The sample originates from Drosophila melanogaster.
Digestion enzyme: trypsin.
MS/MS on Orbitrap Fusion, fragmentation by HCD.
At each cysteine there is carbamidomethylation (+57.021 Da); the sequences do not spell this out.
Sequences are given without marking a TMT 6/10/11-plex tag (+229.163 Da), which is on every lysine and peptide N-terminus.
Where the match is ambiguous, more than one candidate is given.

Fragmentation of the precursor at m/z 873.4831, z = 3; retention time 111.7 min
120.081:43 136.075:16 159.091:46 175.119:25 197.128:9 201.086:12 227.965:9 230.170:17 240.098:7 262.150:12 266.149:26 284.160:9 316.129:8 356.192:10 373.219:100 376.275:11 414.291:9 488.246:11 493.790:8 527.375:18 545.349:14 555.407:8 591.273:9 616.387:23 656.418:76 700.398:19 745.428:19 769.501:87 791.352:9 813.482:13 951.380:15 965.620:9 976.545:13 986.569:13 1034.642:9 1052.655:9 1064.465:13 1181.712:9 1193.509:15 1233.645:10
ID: ALLELPVSFWEQYIVIDPTR (99%)
PTMs: only the fixed ones; Theoretical neutral mass: 2617.4359 Da; Precursor error: -3.2 ppm; Bonds covered: 13 of 19; From protein: Rac GTPase-activating protein 1 (tum, Q9N9Z9); Location: 561-580; Organism: Drosophila melanogaster; Observed mass: 2617.427 Da; Order taken from the database: A1-L2, P6-V7, F9-W10, E11-Q12, V15-I16, P18-T19
Fragment matches:
120.081 43 imm. F
136.075 16 imm. Y
159.091 46 imm. W
175.119 25 y1
197.128 9 internal PV
201.086 12 unassigned
227.965 9 unassigned
230.170 17 tag ion
240.098 7 unassigned
262.150 12 unassigned
266.149 26 internal PVS-H2O
284.160 9 internal PVS
316.129 8 internal WE
356.192 10 y3-NH3
373.219 100 y3
376.275 11 unassigned
414.291 9 b2
488.246 11 y4
493.790 8 unassigned
527.375 18 b3
545.349 14 unassigned
555.407 8 unassigned
591.273 9 unassigned
616.387 23 unassigned
656.418 76 b4
700.398 19 y6
745.428 19 unassigned
769.501 87 b5
791.352 9 unassigned
813.482 13 y7
951.380 15 unassigned
965.620 9 b7
976.545 13 y8
986.569 13 unassigned
1034.642 9 b8-H2O
1052.655 9 b8
1064.465 13 unassigned
1181.712 9 b9-H2O
1193.509 15 unassigned
1233.645 10 y10